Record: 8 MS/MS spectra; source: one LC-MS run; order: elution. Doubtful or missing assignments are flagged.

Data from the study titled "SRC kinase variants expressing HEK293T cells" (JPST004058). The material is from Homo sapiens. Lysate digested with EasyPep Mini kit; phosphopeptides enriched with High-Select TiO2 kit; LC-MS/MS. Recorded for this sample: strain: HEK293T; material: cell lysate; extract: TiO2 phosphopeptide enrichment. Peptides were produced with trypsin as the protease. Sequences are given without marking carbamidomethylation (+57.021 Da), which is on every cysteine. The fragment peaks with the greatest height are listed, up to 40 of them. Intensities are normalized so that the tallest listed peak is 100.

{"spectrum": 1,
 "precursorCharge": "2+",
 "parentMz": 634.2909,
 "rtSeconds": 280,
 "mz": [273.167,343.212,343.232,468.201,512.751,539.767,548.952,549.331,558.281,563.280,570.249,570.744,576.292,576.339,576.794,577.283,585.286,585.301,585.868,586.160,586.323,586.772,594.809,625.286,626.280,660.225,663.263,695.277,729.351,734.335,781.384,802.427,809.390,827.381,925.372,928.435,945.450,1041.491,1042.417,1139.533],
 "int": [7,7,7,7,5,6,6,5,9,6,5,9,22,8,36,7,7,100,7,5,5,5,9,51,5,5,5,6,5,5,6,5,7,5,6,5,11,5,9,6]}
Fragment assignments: 343.212 [y3 +PAR] | 1042.417 [y9] | 570.249 [y10(2+) +P] | 695.277 [b6] | 925.372 [b8 +TE] | 729.351 [y7-98] | 1041.491 [y10-98] | 827.381 [b8-98] | 585.301 [p-98(2+)] | 625.286 [p-18(2+)]
Assignment: KPQSS(+79.97)STEPAR 0.40 / KPQSSS(+79.97)TEPAR 0.35 / KPQS(+79.97)SSTEPAR 0.15 / KPQSSST(+79.97)EPAR 0.05
Same sequence; the site is what is uncertain.
Observed mass: 1266.567 Da

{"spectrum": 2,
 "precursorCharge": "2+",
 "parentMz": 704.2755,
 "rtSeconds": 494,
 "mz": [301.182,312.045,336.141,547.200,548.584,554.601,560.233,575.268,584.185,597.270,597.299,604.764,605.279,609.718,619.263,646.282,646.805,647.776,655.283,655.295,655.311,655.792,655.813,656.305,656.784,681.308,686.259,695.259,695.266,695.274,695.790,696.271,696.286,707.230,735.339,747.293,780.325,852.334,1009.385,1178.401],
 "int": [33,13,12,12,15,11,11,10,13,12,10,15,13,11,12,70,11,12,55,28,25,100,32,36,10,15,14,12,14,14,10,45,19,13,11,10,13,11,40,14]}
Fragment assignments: 301.182 [y3 +PGK] | 1178.401 [y10] | 575.268 [b5] | 604.764 [y11-98(2+)] | 1009.385 [b9-98] | 655.283 [p-98(2+)] | 695.274 [p-18(2+)]
Assignment: TKETDS(+79.97)PST(+79.97)PGK 0.45 / TKETDS(+79.97)PS(+79.97)TPGK 0.25 / TKETDSPS(+79.97)T(+79.97)PGK 0.15 / something unlisted 0.15
Same sequence; the site is what is uncertain.
Observed mass: 1406.536 Da

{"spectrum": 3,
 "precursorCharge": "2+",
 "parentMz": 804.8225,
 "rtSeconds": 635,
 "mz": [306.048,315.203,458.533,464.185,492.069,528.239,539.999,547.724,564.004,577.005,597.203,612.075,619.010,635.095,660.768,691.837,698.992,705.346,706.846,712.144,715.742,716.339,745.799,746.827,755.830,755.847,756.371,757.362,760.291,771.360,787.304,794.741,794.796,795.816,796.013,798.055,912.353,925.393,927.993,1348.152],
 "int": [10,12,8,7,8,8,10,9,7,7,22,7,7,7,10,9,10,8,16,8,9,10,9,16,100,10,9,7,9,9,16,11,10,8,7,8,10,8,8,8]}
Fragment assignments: 315.203 [y3 +PAK] | 925.393 [y8] | 597.203 [b5] | 912.353 [b8 +SEV] | 464.185 [y4-18] | 755.830 [p-98(2+)] | 795.816 [p-18(2+)]
Assignment: GRS(+79.97)TDSEVSQS(+79.97)PAK 0.45 / GRST(+79.97)DSEVSQS(+79.97)PAK 0.20 / GRS(+79.97)TDSEVS(+79.97)QSPAK 0.15 / GRST(+79.97)DSEVS(+79.97)QSPAK 0.05 / something unlisted 0.15
Same sequence; the site is what is uncertain.
Observed mass: 1607.630 Da

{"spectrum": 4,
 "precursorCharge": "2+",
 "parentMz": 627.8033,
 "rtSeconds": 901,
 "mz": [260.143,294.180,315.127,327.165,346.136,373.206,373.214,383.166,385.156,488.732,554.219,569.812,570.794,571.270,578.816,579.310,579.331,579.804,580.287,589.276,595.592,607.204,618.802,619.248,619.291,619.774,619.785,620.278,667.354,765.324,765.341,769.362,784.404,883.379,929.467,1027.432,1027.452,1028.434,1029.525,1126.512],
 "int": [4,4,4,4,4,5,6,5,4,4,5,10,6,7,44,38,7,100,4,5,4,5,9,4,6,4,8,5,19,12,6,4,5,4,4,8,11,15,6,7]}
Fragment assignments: 373.206 [y3 +PEK] | 554.219 [y4 +T(+79.97)] | 883.379 [y7 +TLD] | 1027.432 [y9 +SG] | 1126.512 [y10 +V] | 571.270 [y5-98] | 929.467 [y9-98] | 578.816 [p-98(2+)] | 618.802 [p-18(2+)] | 619.291 [p-17(2+)]
Assignment: KVSGTLDT(+79.97)PEK 0.80 / KVSGT(+79.97)LDTPEK 0.15
Same sequence; the site is what is uncertain.
Observed mass: 1253.592 Da

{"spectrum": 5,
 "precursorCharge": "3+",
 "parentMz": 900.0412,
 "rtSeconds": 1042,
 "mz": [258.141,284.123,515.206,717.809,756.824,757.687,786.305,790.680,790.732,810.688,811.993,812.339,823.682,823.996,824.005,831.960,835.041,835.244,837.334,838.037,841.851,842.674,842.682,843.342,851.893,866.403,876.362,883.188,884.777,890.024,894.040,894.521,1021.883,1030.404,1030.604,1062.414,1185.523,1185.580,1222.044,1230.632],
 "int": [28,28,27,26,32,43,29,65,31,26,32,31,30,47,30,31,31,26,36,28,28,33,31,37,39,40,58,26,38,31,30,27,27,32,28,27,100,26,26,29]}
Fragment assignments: 1030.404 [y19(2+)] | 842.682 [y24(3+)] | 876.362 [y25(3+) +T] | 1021.883 [y19-17(2+)] | 894.040 [p-18(3+)]
Assignment: ATGPPSQNSNIGTGRGSEGDCS(+79.97)PEDK 0.50 / ATGPPSQNSNIGTGRGS(+79.97)EGDCSPEDK 0.05 / something unlisted 0.45
Same sequence; the site is what is uncertain.
Observed mass: 2697.102 Da

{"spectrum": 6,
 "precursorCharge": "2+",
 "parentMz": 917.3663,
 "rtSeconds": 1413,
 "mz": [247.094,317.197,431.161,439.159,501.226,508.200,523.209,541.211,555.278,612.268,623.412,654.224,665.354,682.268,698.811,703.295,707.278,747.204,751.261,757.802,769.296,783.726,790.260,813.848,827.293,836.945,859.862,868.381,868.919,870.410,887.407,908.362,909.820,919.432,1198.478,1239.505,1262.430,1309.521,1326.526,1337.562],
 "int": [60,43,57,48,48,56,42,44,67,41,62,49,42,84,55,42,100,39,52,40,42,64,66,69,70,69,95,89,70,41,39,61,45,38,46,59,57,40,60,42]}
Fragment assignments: 555.278 [y5] | 1239.505 [y12] | 1326.526 [y13 +S] | 707.278 [y14(2+) +S] | 757.802 [y15(2+) +T] | 508.200 [b5] | 682.268 [b7 +SS] | 769.296 [b8 +S] | 1262.430 [b13-17] | 868.381 [p-98(2+)] | 908.362 [p-18(2+)]
Assignment: GFDTSSSSSNS(+79.97)AASSSFK 0.30 / GFDTSSSSS(+79.97)NSAASSSFK 0.20 / GFDTSSSS(+79.97)SNSAASSSFK 0.15 / GFDTSSS(+79.97)SSNSAASSSFK 0.10 / something unlisted 0.25
Same sequence; the site is what is uncertain.
Observed mass: 1832.718 Da

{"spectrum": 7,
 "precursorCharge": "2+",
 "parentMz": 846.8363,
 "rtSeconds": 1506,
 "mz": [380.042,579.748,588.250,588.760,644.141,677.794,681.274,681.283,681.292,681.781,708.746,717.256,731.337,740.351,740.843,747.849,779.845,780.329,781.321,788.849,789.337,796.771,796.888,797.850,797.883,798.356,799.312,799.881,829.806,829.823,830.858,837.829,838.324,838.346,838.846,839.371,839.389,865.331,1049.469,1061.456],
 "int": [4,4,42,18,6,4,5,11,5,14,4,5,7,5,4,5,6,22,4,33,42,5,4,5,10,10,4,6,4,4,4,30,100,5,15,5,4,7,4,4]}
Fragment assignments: 1049.469 [y8] | 797.850 [p-98(2+)] | 837.829 [p-18(2+)] | 838.324 [p-17(2+)]
Assignment: QNFS(+79.97)SQS(+79.97)LEHVEK 0.30 / QNFSS(+79.97)QS(+79.97)LEHVEK 0.25 / something unlisted 0.45
Same sequence; the site is what is uncertain.
Observed mass: 1691.658 Da

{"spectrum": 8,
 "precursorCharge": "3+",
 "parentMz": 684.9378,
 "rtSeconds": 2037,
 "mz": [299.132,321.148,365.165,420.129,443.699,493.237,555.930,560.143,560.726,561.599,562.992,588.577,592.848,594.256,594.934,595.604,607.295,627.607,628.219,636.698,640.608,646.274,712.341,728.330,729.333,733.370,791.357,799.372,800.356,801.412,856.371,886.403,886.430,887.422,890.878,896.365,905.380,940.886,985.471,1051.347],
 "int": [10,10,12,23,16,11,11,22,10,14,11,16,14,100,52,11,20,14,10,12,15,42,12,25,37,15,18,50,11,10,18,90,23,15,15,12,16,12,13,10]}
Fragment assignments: 321.148 [y5(2+)] | 728.330 [y6 +S] | 799.372 [y7 +A] | 886.403 [y8 +S] | 443.699 [y8(2+)] | 985.471 [y9 +V] | 493.237 [y9(2+)] | 607.295 [y11(2+) +DL] | 856.371 [y15(2+)] | 560.143 [b5] | 890.878 [y16-98(2+)]
Assignment: SSS(+79.97)MSS(+79.97)IDLVSASDDVHR 0.35 / SSS(+79.97)MS(+79.97)SIDLVSASDDVHR 0.25 / SSSMS(+79.97)S(+79.97)IDLVSASDDVHR 0.15 / S(+79.97)SSMSS(+79.97)IDLVSASDDVHR 0.05 / something unlisted 0.20
Same sequence; the site is what is uncertain.
Observed mass: 2051.792 Da